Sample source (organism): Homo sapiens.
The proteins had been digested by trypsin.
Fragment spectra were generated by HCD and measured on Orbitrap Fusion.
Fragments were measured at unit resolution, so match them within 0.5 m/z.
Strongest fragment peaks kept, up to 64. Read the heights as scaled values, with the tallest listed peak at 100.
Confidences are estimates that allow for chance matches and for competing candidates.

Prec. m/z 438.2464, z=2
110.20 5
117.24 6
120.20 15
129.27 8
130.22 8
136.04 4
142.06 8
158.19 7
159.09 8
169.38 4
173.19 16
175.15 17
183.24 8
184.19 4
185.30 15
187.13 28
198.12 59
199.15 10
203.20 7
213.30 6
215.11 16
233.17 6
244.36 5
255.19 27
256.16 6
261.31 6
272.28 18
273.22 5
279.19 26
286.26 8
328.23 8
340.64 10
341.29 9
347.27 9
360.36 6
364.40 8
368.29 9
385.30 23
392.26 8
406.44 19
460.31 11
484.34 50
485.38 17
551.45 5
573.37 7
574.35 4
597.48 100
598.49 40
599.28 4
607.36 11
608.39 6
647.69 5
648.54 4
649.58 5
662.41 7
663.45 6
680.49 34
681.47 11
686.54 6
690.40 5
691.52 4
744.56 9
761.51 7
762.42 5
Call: M[Oxidation]MLVLPR (confidence 0.55); alternatively MM[Oxidation]LVLPR (confidence 0.45)
The fragments leave the site open.
Source protein: Acyl-coenzyme A synthetase ACSM5, mitochondrial (ACSM5, Q6NUN0); Protein positions: 118-124
Peaks accounted for (top candidate):
120.20,a1
158.19,y1-NH3
175.15,y1
255.19,y2-NH3
272.28,y2
279.19,b2
368.29,y3-NH3
385.30,y3
392.26,b3
484.34,y4
485.38,y4 13C
597.48,y5
598.49,y5 13C